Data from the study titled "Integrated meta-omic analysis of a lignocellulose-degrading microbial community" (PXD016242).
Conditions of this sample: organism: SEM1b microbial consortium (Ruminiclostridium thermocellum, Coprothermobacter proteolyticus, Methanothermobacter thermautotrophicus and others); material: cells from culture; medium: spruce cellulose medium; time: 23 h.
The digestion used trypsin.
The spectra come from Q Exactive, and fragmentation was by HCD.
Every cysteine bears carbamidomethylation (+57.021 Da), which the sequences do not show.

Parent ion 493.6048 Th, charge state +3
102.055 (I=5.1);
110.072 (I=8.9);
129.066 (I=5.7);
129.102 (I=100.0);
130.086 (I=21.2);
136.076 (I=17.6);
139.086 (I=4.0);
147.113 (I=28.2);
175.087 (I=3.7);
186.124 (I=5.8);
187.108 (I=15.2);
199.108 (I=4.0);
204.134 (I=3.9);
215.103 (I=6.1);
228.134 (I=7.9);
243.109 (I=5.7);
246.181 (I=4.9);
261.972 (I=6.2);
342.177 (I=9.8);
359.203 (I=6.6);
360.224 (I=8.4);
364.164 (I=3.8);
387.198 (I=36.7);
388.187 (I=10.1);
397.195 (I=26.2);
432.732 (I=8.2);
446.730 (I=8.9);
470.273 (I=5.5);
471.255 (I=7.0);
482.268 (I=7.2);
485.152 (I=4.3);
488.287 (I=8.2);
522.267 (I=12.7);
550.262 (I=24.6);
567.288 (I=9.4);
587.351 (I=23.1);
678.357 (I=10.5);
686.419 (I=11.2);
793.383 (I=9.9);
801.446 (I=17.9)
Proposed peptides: {"RTEYKDVVQNVK": "99%"}
PTMs: none
Elemental formula: C64H107N19O21
Monoisotopic mass: 1477.7889 Da
Explained intensity: 86%
Source protein: PpiC-type peptidyl-prolyl cis-trans isomerase (Cthe_2633, A3DIQ3)
Protein positions: 318-329
Residues the ladder does not order: R1-E3
Ion assignments:
102.055: imm(E)
129.102: y1-H2O+
130.086: y1-NH3+
136.076: imm(Y)
147.113: y1+
187.108: internal DV-CO
215.103: internal DV
228.134: internal VQ
243.109: internal QN
246.181: y2+
342.177: internal VQN
359.203: a3+
360.224: y3+
387.198: b3+
388.187: b6-H2O++
397.195: b6++
446.730: b7++
470.273: y4-H2O+
471.255: y4-NH3+
488.287: y4+
522.267: a4+
550.262: b4+
587.351: y5+
678.357: b5+
686.419: y6+
793.383: b6+
801.446: y7+